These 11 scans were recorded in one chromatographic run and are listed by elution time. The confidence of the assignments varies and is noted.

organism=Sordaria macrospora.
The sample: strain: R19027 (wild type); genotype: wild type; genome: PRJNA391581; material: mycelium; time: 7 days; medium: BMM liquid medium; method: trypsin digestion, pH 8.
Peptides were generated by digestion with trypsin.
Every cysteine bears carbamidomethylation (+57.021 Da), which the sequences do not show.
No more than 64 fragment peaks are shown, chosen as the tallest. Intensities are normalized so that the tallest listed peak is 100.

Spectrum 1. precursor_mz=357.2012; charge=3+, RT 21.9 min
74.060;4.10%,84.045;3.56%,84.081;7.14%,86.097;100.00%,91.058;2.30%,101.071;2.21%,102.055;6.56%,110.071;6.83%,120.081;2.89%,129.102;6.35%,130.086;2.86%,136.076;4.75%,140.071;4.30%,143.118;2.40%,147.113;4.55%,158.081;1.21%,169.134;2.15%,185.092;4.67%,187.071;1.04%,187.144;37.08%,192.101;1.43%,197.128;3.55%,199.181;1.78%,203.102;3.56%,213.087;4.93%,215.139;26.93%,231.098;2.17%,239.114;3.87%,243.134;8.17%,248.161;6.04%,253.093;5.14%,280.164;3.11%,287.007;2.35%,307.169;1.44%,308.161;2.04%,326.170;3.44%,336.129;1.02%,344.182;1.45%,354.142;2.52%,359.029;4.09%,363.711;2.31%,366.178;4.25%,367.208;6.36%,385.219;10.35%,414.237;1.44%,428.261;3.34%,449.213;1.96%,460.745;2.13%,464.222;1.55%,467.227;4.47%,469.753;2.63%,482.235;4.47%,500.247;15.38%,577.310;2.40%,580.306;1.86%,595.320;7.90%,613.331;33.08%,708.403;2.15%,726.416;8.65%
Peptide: LETLLN(deam)HTK
Assignment confidence: near certain, 99%
Other candidates: n/a
From protein: Transketolase-like pyrimidine-binding domain-containing protein (SMACR_04160, A0A8S8ZP83) | Residues: 408-416
Ions assigned:
y1^2 74.060
immonium E-18 84.045
immonium K-17 84.081
immonium L/I 86.097
immonium E 102.055
immonium H 110.071
y1-18 129.102
y1-17 130.086
y1 147.113
int ET-28 203.102
int ET-18 213.087
a2 215.139
int ET 231.098
int HT 239.114
b2 243.134
y2 248.161
int N(deam)H 253.093
y5^2 307.169
b3-18 326.170
int N(deam)HT-18 336.129
b3 344.182
int N(deam)HT 354.142
y6^2 363.711
int LN(deam)H 366.178
y3-18 367.208
y3 385.219
y7^2 414.237
int LN(deam)HT 467.227
y8-18^2 469.753
y4-18 482.235
y4 500.247
y5-18 595.320
y5 613.331
y6-18 708.403
y6 726.416

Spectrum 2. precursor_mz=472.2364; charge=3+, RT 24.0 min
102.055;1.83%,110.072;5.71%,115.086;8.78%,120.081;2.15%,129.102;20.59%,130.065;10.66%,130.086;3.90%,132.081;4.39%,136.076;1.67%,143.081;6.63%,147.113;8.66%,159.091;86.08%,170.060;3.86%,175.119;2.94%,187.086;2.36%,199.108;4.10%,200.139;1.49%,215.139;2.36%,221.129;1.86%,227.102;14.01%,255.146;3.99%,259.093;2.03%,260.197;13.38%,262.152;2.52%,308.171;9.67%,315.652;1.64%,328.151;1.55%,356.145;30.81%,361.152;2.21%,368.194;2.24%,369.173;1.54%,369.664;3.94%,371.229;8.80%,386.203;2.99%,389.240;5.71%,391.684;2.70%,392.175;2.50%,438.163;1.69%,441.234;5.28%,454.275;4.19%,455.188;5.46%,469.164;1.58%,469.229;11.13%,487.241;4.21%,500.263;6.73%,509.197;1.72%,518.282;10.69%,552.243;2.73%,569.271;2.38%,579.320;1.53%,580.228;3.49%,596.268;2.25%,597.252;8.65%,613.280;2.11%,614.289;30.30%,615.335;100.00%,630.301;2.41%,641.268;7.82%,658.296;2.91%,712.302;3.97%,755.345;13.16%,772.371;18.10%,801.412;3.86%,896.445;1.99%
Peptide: AAKDNNWPEELK
Assignment confidence: near certain, 99%
Other candidates: n/a
From protein: Aconitate hydratase, mitochondrial (SMACR_03518, A0A8S9A201) | Residues: 371-382
Ions assigned:
immonium E 102.055
a2 115.086
y1-18 129.102
y1-17 130.086
b2 143.081
y1 147.113
immonium W 159.091
int PE-28 199.108
int AK 200.139
int PE 227.102
int EE 259.093
y2 260.197
y5^2 308.171
int PEE 356.145
b4-18 368.194
b4-17 369.173
y3-18 371.229
b4 386.203
y3 389.240
b7-18^2 391.684
b7-17^2 392.175
int PEEL 469.229
y4 518.282
b6 614.289
y5 615.335
y6 801.412

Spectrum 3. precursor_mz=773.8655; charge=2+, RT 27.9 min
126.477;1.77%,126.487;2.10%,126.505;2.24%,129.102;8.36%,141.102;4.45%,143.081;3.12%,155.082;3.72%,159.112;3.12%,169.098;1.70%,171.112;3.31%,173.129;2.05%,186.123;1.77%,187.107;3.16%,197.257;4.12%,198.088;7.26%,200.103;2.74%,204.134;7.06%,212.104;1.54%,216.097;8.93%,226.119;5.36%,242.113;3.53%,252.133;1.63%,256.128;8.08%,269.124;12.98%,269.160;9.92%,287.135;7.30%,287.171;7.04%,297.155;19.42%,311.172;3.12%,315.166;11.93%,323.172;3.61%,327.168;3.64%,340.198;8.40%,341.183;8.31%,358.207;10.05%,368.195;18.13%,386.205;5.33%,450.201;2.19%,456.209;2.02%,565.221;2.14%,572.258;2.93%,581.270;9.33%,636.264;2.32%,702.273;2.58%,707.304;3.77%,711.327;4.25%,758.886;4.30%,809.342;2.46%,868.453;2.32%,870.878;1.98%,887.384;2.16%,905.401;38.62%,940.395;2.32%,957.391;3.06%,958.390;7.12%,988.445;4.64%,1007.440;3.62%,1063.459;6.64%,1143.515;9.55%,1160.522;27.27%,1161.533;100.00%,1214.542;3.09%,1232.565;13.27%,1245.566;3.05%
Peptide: AGSVAPGTPTAADMDGK with an M+1 precursor
Assignment confidence: near certain, 99%
Other candidates: n/a
From protein: TBP-associated factor 4 (SMACR_07214, A0A8S8ZL52) | Residues: 72-88
Ions assigned:
y1-18 129.102
y2-18 186.123
y2-17 187.107
b3-18 198.088
y2 204.134
b3 216.097
int APG 226.119
int PGT 256.128
a4 287.171
b4-18 297.155
b4 315.166
int APGT 327.168
int PTAA 341.183
a5 358.207
b5-18 368.195
b5 386.205
y4 450.201
int PTAAD 456.209
y6 636.264
y7 707.304
y9-18 887.384
y9 905.401
y10-18 988.445
y12 1160.522
y12 13C 1161.533
y13-17 1214.542

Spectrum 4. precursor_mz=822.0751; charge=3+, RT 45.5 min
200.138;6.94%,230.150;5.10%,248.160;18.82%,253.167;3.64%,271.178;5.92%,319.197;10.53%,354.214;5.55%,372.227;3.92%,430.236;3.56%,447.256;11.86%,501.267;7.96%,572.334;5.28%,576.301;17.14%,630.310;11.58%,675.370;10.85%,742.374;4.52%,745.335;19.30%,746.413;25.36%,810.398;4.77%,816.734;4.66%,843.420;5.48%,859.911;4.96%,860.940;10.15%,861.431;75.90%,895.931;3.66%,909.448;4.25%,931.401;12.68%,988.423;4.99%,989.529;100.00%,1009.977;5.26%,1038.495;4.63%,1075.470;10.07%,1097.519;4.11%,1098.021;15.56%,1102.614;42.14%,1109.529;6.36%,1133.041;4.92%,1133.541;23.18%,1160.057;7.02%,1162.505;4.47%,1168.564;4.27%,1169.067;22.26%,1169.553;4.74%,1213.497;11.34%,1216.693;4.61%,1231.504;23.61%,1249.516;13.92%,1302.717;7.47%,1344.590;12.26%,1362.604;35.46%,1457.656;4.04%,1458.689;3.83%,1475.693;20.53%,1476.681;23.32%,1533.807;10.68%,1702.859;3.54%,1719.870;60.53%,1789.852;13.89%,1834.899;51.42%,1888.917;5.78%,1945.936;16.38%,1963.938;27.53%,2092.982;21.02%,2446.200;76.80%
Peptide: KAATEEN(deam)GEGSSSLIKDAVEQATK
Assignment confidence: near certain, 98%
Other candidates: n/a
From protein: Tetratricopeptide SHNi-TPR domain-containing protein (SMACR_07816, A0A8S8ZRA2) | Residues: 115-138
Ions assigned:
b2 200.138
y2-18 230.150
y2 248.160
b3-18 253.167
b3 271.178
y3 319.197
b4-18 354.214
b4 372.227
y4-17 430.236
y4 447.256
b5 501.267
y5 576.301
b6 630.310
y6 675.370
b7 745.335
y7 746.413
y8-18 843.420
b17^2 859.911
y8 861.431
y18-17^2 909.448
b9 931.401
b10 988.423
y9 989.529
y20-17^2 1038.495
b11 1075.470
y21^2 1097.519
y10 1102.614
y22^2 1133.041
y23-17^2 1160.057
b12 1162.505
y23^2 1168.564
b13-18 1231.504
b13 1249.516
y12 1302.717
b14-18 1344.590
b14 1362.604
b15-18 1457.656
b15 1475.693
y15 1533.807
y17-17 1702.859
y17 1719.870
b18 1789.852
y18 1834.899
b19 1888.917
y19-18 1945.936
y19 1963.938
y20 2092.982

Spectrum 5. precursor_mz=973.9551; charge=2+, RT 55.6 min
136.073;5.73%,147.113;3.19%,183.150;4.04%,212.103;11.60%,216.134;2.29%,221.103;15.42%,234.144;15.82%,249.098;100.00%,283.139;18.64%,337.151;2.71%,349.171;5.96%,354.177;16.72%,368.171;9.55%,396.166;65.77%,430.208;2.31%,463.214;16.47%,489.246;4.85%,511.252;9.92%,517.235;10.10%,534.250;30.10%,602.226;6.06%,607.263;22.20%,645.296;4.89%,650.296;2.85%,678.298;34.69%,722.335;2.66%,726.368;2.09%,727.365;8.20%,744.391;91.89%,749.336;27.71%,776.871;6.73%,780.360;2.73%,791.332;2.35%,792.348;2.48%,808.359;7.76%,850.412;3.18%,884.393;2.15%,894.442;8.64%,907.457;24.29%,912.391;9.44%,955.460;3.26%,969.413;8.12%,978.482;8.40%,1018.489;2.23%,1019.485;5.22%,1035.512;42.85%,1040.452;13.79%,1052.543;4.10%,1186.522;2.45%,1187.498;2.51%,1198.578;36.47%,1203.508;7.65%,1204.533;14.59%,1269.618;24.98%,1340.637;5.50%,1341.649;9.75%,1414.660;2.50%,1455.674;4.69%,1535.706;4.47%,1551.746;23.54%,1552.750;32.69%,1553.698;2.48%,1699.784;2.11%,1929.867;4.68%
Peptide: (pyro)-EHFPNAAYGAYPIANDSK
Assignment confidence: likely, 75%
Other candidates: another sequence or form (long shot, 25%)
Ions assigned:
immonium Y 136.073
y1 147.113
int PN 212.103
y2-18 216.134
a2 221.103
y2 234.144
b2 249.098
int PNA 283.139
y3 349.171
int PNAA 354.177
a3 368.171
b3 396.166
int FPNA 430.208
y4 463.214
int PIAND 511.252
y5-17 517.235
y5 534.250
b5 607.263
b6 678.298
y7-18 726.368
y7-17 727.365
y7 744.391
b7 749.336
y8 907.457
b8 912.391
b9 969.413
y9 978.482
y10-17 1018.489
y10 1035.512
b10 1040.452
y11 1198.578
b11 1203.508
y12 1269.618
y13 1340.637
y15 1551.746
y15 13C 1552.750

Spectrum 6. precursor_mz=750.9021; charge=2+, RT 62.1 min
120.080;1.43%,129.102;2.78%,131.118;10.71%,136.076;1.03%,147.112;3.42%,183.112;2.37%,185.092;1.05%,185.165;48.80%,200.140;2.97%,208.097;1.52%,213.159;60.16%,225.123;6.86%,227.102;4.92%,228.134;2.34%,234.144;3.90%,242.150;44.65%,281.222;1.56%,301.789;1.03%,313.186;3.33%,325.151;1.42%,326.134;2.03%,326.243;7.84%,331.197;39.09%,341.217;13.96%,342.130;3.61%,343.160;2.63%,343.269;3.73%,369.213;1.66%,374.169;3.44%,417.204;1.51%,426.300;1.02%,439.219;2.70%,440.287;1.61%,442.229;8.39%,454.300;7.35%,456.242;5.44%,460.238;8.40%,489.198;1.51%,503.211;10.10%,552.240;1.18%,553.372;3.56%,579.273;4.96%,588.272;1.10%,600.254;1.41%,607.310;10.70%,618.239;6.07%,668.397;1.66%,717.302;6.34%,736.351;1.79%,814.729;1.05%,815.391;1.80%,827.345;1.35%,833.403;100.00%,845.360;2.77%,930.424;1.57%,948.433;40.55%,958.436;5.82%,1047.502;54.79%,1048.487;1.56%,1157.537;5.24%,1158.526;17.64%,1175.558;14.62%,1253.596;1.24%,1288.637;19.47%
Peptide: LVLQVDPEFEPSK
Assignment confidence: near certain, 99%
Other candidates: n/a
From protein: MGS-like domain-containing protein (SMACR_05730, A0A8S8ZBR0) | Residues: 363-375
Ions assigned:
immonium F 120.080
y1-18 129.102
y1 147.112
int PS 185.092
a2 185.165
int QV-28 200.140
b2 213.159
int PE 227.102
int QV 228.134
y2 234.144
int LQ 242.150
y3-18 313.186
b3 326.243
y3 331.197
int VLQ 341.217
int DPE 342.130
int QVD 343.160
int PEF 374.169
y7^2 417.204
int VLQV 440.287
y4-18 442.229
b4 454.300
int LQVD 456.242
y4 460.238
int DPEF 489.198
int PEFE 503.211
b5 553.372
y10-18^2 579.273
y5 607.310
b6 668.397
y6 736.351
y7-18 815.391
y7 833.403
y8-18 930.424
y8 948.433
y9 1047.502
y10-18 1157.537
y10-17 1158.526
y10 1175.558
y11 1288.637

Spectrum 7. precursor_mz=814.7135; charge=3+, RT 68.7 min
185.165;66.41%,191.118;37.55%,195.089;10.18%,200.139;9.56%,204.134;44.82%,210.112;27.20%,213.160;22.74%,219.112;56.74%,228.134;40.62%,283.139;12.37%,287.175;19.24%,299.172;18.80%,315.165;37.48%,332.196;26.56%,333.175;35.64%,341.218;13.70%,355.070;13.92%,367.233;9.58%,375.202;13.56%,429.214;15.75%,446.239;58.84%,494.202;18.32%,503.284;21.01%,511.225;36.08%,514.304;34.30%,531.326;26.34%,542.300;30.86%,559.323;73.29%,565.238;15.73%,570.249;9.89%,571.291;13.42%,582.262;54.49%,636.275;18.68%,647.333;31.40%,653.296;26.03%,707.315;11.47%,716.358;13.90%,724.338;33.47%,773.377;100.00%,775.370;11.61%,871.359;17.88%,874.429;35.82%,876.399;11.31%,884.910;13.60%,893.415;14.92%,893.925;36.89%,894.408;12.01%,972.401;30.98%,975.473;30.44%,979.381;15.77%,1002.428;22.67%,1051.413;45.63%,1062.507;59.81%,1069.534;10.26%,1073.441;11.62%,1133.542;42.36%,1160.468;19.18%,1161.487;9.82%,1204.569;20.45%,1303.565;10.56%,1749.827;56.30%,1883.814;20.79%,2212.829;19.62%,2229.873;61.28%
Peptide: AFLNLPGGAGGNAAASTTGS(ph)GSGIEGK
Assignment confidence: near certain, 99%
Other candidates: n/a
From protein: PX domain-containing protein (SMACR_06654, A0A8S8ZP50) | Residues: 117-143
Ions assigned:
a2 191.118
int LN-28 200.139
y2 204.134
b2 219.112
int LN 228.134
int PGGA 283.139
y3-18 315.165
b3 332.196
y3 333.175
int LNL 341.218
int FLN 375.202
b4-17 429.214
b4 446.239
y5 503.284
a5 531.326
b5-17 542.300
b5 559.323
y7 647.333
y8-98 716.358
y9-98 773.377
y9 871.359
y10-98 874.429
y22-98^2 893.415
y10 972.401
y11-98 975.473
y12-98 1062.507
b12 1069.534
y11 1073.441
y13-98 1133.542
y12 1160.468
y14-98 1204.569
y22 1883.814

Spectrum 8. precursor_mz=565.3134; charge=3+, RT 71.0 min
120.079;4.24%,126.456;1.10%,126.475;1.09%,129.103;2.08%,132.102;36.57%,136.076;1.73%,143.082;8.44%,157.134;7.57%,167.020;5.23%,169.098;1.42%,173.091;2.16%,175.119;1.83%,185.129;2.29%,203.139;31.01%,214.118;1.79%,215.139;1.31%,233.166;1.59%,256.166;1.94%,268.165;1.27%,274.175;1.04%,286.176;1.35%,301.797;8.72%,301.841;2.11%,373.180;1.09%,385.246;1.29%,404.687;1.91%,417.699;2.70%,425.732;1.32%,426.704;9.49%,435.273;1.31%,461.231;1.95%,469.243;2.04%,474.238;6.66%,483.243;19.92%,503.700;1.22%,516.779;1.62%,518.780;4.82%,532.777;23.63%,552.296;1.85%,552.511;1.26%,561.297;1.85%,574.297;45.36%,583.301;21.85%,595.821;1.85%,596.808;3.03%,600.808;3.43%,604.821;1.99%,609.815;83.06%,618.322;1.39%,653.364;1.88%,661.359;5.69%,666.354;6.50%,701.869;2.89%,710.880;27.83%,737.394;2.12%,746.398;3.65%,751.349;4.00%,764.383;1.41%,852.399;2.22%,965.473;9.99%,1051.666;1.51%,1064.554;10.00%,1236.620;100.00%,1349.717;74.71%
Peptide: DTRPSGHTLVTALAAAL
Assignment confidence: near certain, 99%
Other candidates: n/a
From protein: Phosphoacetylglucosamine mutase (SMACR_05188, A0A8S8ZSI7) | Residues: 135-151
Ions assigned:
y1 132.102
int AA 143.082
int TA 173.091
y2-18 185.129
y2 203.139
int AAA 214.118
int TL 215.139
y3-18 256.166
int TAL-18 268.165
y3 274.175
int TAL 286.176
b3 373.180
int LVTA 385.246
b8-18^2 417.699
b8^2 426.704
b9-18^2 474.238
b9^2 483.243
b10^2 532.777
b11-18^2 574.297
b11^2 583.301
b12-18^2 609.815
b13-18^2 666.354
b14-18^2 701.869
b14^2 710.880
b15-18^2 737.394
b15^2 746.398
b7 751.349
b8 852.399
b9 965.473
b10 1064.554
b13 1349.717

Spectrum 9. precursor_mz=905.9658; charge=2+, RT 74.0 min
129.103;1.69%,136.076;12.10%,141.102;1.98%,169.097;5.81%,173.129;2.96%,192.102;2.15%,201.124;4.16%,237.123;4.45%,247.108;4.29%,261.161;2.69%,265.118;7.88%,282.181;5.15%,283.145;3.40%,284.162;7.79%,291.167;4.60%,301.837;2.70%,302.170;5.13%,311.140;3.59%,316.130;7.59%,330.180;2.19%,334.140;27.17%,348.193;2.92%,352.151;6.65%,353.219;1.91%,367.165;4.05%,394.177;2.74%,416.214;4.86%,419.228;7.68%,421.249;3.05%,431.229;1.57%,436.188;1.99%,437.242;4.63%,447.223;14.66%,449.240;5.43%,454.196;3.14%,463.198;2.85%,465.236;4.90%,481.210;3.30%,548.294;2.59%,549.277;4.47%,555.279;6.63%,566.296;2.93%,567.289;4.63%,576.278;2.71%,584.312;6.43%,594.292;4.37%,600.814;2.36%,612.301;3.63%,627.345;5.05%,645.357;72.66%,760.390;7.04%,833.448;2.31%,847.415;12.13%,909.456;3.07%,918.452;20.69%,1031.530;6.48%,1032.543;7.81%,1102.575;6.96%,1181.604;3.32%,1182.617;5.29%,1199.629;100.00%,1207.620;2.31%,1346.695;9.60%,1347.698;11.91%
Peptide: YTSLFPALASDPSGLGSK
Assignment confidence: near certain, 99%
Other candidates: n/a
From protein: Thioredoxin-like fold domain-containing protein (SMACR_05813, A0A8S8ZGF2) | Residues: 50-67
Ions assigned:
y1-18 129.103
immonium Y 136.076
int PA-28 141.102
int PA 169.097
int SL-28 173.129
int SL 201.124
a2 237.123
b2-18 247.108
int LF 261.161
b2 265.118
int PAL 282.181
int TSL-18 284.162
y3 291.167
int TSL 302.170
int SLF-18 330.180
b3-18 334.140
int SLF 348.193
b3 352.151
int PALA 353.219
a4 437.242
b4-18 447.223
int TSLF 449.240
b4 465.236
int PALASD 555.279
a5 584.312
b5-18 594.292
b5 612.301
y7-18 627.345
y7 645.357
y8 760.390
y9 847.415
y10 918.452
y11 1031.530
y12 1102.575
y13 1199.629
y14 1346.695
y14 13C 1347.698

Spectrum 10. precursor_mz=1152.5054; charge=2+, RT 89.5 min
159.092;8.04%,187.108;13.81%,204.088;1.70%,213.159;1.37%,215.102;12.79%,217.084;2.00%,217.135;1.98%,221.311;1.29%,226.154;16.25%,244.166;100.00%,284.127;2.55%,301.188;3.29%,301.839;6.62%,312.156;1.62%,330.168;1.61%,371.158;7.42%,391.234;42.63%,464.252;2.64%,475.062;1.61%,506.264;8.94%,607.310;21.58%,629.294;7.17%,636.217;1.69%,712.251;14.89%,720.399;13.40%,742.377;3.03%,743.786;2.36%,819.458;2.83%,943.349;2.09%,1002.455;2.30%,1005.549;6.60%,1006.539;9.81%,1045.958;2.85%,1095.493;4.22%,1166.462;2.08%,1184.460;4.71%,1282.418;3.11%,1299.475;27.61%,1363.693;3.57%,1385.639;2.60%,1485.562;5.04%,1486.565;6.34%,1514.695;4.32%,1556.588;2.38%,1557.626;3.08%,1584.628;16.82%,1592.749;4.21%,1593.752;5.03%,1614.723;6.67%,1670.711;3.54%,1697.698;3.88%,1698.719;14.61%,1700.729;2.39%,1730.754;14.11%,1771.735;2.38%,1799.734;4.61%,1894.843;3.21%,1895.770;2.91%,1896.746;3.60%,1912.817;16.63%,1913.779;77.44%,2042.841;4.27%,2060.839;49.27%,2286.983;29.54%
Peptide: DVSSWDTENQDWVITDFPK with a sodium ion in place of a proton (+21.982 Da); the site is not settled
Assignment confidence: very likely, 90%
Other candidates: n/a
From protein: Beta-glucosidase cel3A (SMACR_04515, A0A8S8ZR20) | Residues: 839-857
Ions assigned:
immonium W 159.092
a2 187.108
int VI 213.159
b2 215.102
int TD 217.084
y2-18 226.154
y2 244.166
b3-18 284.127
int ITD-18 312.156
int ITD 330.168
b4-18 371.158
y3 391.234
y4 506.264
y5 607.310
b6 712.251
y6 720.399
y7 819.458
y8 1005.549
b10 1184.460
b11 1299.475
b12 1485.562
b12 13C 1486.565
b13 1584.628
y13 1592.749
y13 13C 1593.752
b14 1697.698
b16-18 1895.770
b16-17 1896.746
b16 1913.779
b17-18 2042.841
b17 2060.839

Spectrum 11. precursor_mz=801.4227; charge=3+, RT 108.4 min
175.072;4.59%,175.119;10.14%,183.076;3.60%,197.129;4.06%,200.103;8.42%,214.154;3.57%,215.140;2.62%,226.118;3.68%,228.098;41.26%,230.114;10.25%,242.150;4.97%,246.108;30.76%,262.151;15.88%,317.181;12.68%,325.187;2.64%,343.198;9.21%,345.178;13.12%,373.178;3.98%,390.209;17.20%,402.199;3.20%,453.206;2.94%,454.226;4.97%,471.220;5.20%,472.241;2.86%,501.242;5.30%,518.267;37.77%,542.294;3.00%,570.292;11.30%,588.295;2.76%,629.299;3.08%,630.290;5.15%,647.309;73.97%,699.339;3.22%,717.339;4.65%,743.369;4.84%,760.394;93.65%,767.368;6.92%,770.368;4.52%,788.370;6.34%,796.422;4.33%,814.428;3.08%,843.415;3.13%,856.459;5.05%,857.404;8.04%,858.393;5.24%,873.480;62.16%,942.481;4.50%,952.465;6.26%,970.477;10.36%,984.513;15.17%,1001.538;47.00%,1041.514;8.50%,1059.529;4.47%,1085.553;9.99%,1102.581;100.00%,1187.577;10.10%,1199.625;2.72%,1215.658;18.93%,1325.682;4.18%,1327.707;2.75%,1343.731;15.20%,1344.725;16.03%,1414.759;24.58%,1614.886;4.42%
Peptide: SSAVGSVEASLAQITQLLEQQSR
Assignment confidence: near certain, 99%
Other candidates: n/a
From protein: Coronin (SMACR_02227, A0A8S8ZN49) | Residues: 539-561
Ions assigned:
b2 175.072
y1 175.119
int IT-18 197.129
int AQ 200.103
int QI-28 214.154
int IT 215.140
b3-18 228.098
int TQ 230.114
int QI 242.150
b3 246.108
y2 262.151
a4 317.181
int QIT-18 325.187
int QIT 343.198
b4 345.178
y3-17 373.178
y3 390.209
b5 402.199
b6-18 471.220
y4-17 501.242
y4 518.267
b7-18 570.292
b7 588.295
y5-18 629.299
y5-17 630.290
y5 647.309
b8-18 699.339
b8 717.339
y6-17 743.369
y6 760.394
b9-18 770.368
b9 788.370
y7-17 856.459
b10-18 857.404
y7 873.480
b11-18 970.477
y8-17 984.513
y8 1001.538
b12-18 1041.514
b12 1059.529
y9-17 1085.553
y9 1102.581
b13 1187.577
y10 1215.658
y11 1343.731
y11 13C 1344.725
y12 1414.759
y14 1614.886